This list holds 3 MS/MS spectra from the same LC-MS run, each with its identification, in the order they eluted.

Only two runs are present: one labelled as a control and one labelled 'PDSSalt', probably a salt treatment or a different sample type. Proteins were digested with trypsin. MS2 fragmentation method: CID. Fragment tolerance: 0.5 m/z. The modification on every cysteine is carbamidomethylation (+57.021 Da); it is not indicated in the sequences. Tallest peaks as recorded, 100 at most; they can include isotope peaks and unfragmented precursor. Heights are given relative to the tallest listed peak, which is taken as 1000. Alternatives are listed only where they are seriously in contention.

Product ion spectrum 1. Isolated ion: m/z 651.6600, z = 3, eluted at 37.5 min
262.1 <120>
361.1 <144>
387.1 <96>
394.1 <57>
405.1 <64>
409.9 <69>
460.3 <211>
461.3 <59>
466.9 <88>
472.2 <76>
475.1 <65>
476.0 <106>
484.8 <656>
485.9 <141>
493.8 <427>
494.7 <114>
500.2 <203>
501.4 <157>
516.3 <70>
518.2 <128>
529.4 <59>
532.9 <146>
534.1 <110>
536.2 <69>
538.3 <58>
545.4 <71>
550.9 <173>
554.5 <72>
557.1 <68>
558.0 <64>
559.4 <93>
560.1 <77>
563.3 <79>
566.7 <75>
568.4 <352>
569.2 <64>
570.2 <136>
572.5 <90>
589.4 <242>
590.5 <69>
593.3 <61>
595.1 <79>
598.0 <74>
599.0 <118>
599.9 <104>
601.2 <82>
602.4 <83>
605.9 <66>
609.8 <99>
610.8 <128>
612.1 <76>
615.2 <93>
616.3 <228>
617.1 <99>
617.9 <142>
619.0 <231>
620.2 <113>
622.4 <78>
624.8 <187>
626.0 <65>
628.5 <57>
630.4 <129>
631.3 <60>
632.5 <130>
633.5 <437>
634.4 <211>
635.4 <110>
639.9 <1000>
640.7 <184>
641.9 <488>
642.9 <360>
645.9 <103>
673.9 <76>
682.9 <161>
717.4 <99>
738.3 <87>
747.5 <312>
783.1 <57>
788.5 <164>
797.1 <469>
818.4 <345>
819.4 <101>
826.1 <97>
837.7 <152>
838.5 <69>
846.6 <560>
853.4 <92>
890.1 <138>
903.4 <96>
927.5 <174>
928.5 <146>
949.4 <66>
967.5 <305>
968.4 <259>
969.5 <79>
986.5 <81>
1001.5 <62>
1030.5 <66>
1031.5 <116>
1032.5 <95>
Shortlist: {"ATEHVDVTNPATQEVVSR": 0.99}
Share of listed intensity explained: 34%
Assigned peaks: 262.1 -> y2; 361.1 -> y3; 460.3 -> y4; 461.3 -> y4 M+1; 493.8 -> y9(2+); 532.9 -> b10(2+); 538.3 -> b5; 550.9 -> y10(2+); 568.4 -> b11(2+); 589.4 -> y5; 590.5 -> y5 M+1; 601.2 -> y11(2+); 619.0 -> b12(2+); 645.9 -> parent-H2O(3+); 682.9 -> b13(2+); 717.4 -> y6; 747.5 -> b14(2+); 797.1 -> b15(2+); 818.4 -> y7; 819.4 -> y7 M+1; 846.6 -> b16(2+); 853.4 -> b8; 890.1 -> b17(2+); 949.4 -> b9-H2O; 967.5 -> b9; 986.5 -> y9

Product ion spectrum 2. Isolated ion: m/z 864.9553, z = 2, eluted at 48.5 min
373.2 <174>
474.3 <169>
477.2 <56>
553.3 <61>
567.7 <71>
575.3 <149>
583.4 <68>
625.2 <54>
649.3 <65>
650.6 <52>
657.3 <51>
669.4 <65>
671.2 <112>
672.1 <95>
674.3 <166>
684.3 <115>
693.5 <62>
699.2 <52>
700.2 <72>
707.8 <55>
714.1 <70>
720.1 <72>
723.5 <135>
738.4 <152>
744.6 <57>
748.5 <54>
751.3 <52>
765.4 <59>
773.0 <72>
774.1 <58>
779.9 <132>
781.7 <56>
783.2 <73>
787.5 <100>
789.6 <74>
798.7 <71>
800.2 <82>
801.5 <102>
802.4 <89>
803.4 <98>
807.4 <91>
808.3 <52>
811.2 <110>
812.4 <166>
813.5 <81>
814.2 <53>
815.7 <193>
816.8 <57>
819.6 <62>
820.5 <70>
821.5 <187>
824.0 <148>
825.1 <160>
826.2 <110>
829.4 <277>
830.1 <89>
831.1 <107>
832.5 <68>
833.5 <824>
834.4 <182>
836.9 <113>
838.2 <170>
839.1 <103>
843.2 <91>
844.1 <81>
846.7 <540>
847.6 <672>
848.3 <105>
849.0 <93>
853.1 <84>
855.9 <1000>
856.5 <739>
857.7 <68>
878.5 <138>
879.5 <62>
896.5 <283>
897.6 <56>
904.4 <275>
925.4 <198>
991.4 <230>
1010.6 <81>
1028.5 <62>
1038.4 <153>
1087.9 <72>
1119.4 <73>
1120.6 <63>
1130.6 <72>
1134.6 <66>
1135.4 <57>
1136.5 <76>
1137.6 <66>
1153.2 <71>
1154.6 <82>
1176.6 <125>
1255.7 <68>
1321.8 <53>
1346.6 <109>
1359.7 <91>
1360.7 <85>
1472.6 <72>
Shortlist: {"VALVGLGQSAPSTAAACR": 0.99}
Share of listed intensity explained: 33%
Assigned peaks: 477.2 -> y4; 553.3 -> b6; 649.3 -> y6; 723.5 -> y15(2+); 738.4 -> b8; 779.9 -> y16(2+); 807.4 -> b9-H2O; 808.3 -> b9-H2O M+1; 815.7 -> y17(2+); 833.5 -> y8; 834.4 -> y8 M+1; 855.9 -> parent-H2O(2+); 878.5 -> b10-H2O; 896.5 -> b10; 897.6 -> b10 M+1; 904.4 -> y9; 991.4 -> y10; 1119.4 -> y11; 1120.6 -> y11 M+1; 1176.6 -> y12; 1346.6 -> y14

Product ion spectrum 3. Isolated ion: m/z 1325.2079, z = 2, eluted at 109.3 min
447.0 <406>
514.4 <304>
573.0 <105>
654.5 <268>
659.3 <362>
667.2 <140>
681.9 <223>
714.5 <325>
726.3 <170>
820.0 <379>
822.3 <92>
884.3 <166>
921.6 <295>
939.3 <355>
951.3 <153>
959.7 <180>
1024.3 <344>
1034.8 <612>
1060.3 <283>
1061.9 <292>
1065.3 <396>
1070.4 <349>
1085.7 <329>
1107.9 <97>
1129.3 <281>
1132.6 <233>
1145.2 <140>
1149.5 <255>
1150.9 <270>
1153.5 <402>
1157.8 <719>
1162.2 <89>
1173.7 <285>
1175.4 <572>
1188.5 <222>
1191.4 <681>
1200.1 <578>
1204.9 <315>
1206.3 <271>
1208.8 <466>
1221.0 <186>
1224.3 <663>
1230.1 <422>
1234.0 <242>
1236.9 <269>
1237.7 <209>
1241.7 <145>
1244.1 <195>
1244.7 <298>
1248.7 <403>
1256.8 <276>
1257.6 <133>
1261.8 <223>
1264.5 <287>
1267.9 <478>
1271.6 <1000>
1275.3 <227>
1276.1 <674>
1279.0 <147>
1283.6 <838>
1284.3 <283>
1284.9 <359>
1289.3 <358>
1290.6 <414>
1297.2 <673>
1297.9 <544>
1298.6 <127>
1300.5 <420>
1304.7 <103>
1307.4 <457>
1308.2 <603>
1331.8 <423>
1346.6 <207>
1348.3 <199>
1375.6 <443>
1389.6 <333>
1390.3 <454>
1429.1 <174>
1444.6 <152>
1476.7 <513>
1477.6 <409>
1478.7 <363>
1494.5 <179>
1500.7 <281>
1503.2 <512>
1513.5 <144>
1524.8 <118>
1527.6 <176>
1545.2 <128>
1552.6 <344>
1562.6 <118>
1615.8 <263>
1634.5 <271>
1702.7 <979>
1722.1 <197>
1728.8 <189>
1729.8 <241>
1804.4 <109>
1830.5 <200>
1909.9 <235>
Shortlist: {"AYPLADSQLTITILDLVQQAANYK": 0.90}
Share of listed intensity explained: 10%
Assigned peaks: 822.3 -> y7; 1060.3 -> b10; 1149.5 -> y10; 1173.7 -> b11; 1257.6 -> b12-NH3; 1375.6 -> y12; 1476.7 -> y13; 1477.6 -> y13 M+1; 1500.7 -> b14; 1615.8 -> b15; 1728.8 -> b16; 1729.8 -> b16 M+1